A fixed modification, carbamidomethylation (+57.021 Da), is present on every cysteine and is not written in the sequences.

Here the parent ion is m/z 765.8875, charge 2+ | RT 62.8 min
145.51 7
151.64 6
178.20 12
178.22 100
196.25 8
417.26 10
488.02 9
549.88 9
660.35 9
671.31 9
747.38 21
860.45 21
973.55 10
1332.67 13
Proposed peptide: PTMNNLISQDK(+114.04)R
Confidence: confident
Intensity explained: 38%
Peaks accounted for: [(860.45, "y(6)"), (747.38, "y(5)"), (1332.67, "y(10)"), (973.55, "y(7)"), (417.26, "y(2)"), (660.35, "y(4)"), (671.31, "b(6)")]

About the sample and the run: The sample under study is from Homo sapiens. Conditions of this sample: strain: HEK293T; material: cells; genotype: mysterin wild type overexpression; extract: K-ε-GG ubiquitin remnant peptide enrichment. For digestion, trypsin was used. Run on Orbitrap Fusion Lumos, fragmented with HCD.